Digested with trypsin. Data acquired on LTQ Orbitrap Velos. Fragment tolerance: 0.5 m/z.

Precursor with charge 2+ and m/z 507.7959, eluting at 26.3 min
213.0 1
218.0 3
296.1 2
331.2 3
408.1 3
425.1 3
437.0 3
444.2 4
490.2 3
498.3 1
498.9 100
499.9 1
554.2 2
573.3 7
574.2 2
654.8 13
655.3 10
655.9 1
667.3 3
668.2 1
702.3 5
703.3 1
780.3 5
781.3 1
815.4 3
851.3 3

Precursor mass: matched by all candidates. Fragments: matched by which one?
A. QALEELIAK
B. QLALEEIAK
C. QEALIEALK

QALEELIAK, listed as A.

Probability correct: 0.99
Matched peaks: [(498.9, "parent-H2O^2+"), (573.3, "y5"), (780.3, "b7-NH3"), (702.3, "y6"), (444.2, "y4"), (667.3, "b6-NH3"), (408.1, "y7^2+"), (425.1, "b4-NH3"), (218.0, "y2"), (851.3, "b8-NH3"), (815.4, "y7"), (331.2, "y3"), (554.2, "b5-NH3"), (296.1, "b3-NH3"), (574.2, "y5 isotope"), (703.3, "y6 isotope"), (781.3, "b7-NH3 isotope"), (668.2, "b6-NH3 isotope")]